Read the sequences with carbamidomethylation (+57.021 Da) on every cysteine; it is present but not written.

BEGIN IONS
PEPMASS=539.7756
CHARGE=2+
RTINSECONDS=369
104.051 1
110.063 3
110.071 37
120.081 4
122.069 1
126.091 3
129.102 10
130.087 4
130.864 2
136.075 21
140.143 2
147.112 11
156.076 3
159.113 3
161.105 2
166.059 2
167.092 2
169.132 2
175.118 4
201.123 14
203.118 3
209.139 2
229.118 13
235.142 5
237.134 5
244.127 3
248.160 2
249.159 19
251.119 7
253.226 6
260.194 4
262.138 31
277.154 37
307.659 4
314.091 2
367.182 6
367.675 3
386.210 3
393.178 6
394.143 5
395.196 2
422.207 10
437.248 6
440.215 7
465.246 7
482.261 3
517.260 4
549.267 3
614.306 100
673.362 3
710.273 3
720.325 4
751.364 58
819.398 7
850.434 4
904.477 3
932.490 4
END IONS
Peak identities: {"175.118": "y1", "386.210": "y3", "517.260": "y4", "614.306": "y5", "307.659": "y5^2+", "751.364": "y6", "850.434": "y7", "482.261": "y8^2+", "229.118": "b2", "465.246": "b4", "367.675": "y6-NH3^2+", "395.196": "b7-H2O^2+", "201.123": "a2", "437.248": "a4", "209.139": "int(VH-CO)", "237.134": "int(VH)", "104.051": "Imm-M", "110.071": "Imm-H"}
Candidate peptides:
1. DLVHPMNPR (confident, 99%)
Modified residues: none
Molecular formula: C46H75N15O13S
Matched intensity: 52%
Bonds covered: 7 of 8
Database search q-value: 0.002
Precursor neutral mass: 1077.537 Da
Order taken from the database: N7-P8

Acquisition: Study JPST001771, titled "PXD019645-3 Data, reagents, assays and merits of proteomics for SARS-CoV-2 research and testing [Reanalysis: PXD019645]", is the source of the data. Cell lysates digested, peptides fractionated into many fractions (possibly stable isotope labelled), analysed by LC-MS/MS on an Orbitrap Fusion Lumos; reanalysed with MaxQuant. Recorded for this sample: material: cells. enzyme=trypsin. Tandem mass spectra were obtained on Orbitrap Fusion Lumos.